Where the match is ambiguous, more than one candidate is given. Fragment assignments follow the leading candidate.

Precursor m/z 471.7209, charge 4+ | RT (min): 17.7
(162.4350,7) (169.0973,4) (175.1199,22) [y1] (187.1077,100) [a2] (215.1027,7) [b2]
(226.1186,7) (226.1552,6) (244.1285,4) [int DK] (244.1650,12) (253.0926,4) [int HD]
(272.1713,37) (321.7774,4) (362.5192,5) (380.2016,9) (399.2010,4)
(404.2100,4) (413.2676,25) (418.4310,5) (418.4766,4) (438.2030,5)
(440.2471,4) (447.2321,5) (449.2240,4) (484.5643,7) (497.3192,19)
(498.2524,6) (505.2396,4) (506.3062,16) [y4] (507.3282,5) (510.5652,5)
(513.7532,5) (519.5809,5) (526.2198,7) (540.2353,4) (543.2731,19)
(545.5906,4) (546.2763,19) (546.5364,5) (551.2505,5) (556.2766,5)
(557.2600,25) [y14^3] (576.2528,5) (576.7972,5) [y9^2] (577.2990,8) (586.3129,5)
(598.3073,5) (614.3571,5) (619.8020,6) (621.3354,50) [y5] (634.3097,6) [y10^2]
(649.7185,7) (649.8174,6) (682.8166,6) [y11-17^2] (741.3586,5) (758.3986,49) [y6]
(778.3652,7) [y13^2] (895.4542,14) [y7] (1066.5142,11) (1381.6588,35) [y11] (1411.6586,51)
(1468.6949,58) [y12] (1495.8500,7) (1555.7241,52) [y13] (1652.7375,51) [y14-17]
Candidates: {"DVNSSNDKEHHDALFR": "99%"}
Chemical formula: C78H118N26O29
Calculated monoisotopic mass: 1882.8558 Da
Precursor error: -0.7 ppm
Matched intensity: 56%
Backbone bonds with an ion: 11 of 15
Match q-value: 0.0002
Observed mass: 1882.854 Da
Residues whose order the peaks leave open: D1-V2, K8-E9, A13-F15

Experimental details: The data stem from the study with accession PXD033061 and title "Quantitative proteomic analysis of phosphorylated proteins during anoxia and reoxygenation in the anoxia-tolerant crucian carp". The origin of the sample is Carassius carassius. The sample: material: brain; extract: phosphopeptides (TiO2 enrichment). Protein digestion was performed with trypsin. MS used: Q Exactive.